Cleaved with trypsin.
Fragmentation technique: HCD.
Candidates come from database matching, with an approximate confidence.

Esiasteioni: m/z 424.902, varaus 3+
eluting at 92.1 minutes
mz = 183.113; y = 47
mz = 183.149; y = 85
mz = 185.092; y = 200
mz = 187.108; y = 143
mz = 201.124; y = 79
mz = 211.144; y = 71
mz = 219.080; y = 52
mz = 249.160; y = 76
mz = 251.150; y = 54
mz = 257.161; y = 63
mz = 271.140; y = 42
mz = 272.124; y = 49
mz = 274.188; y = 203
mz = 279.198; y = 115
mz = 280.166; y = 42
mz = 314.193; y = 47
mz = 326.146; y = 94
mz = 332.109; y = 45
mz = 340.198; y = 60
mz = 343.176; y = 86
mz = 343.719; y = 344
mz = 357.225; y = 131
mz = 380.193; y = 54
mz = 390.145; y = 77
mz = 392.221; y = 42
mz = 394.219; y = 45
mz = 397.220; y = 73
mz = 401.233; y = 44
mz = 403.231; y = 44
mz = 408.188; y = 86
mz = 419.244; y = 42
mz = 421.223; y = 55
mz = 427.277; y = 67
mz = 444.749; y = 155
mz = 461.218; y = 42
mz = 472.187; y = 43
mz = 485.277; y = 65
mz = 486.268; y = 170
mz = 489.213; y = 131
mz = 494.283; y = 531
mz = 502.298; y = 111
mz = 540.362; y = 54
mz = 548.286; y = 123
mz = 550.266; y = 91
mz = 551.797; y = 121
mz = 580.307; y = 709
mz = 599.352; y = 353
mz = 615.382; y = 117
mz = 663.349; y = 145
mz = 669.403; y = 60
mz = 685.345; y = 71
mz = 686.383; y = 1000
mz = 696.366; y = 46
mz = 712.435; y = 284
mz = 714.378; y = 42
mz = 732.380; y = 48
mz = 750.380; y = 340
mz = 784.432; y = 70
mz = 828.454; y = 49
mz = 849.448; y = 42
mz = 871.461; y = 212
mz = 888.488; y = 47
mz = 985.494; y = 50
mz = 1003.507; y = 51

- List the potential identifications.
  IGDVSDELLRR
Probability correct: 99%

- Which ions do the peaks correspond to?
  580.307	y10^2
494.283	y8^2
343.719	y5^2
871.461	y7-NH3
444.749	y7^2
551.797	y9^2
279.198	y4^2
784.432	y6-NH3
427.277	y3-NH3
485.277	y8-H2O^2
669.403	y5-NH3
540.362	y4-NH3
272.124	GDV internal
314.193	y2-NH3
888.488	y7
332.109	SDE internal
401.233	y6^2

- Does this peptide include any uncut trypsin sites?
  After R10; 1 in total.

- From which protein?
  Oxidoreductase, short-chain dehydrogenase/reductase family (CT1774, Q8KBL2), residues 535 to 545.